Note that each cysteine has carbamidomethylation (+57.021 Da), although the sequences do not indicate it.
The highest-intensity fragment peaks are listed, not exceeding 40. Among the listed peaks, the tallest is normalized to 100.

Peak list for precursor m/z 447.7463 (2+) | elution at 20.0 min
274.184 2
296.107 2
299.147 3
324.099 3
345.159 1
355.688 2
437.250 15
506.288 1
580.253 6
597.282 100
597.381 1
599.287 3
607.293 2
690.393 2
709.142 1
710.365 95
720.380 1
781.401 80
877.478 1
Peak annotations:
  274.184 y2
  437.250 y3
  597.282 y4
  299.147 y4++
  710.365 y5
  355.688 y5++
  781.401 y6
  720.380 b6
  580.253 y4-NH3
  296.107 int CY-CO
  324.099 int CY
  345.159 int AIC
Top candidate: LAICYVR (99%)
PTMs: only the fixed ones
Chemical formula: C40H67N11O10S
Precursor error: -1.4 ppm
Backbone bonds with an ion: 6 of 6
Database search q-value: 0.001

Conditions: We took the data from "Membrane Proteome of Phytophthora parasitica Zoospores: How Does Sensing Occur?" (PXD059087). Biological source: Phytophthora nicotianae. Sample conditions: material: zoospore cell body membrane fraction; time: zoospore stage; medium: V8 liquid medium, then 2% water agar for 7 days, zoospores released in water; extract: membrane-enriched (Mem-PER), SDS-PAGE gel band in-gel tryptic digest. Digest: trypsin. Note that the instrument was timsTOF Pro.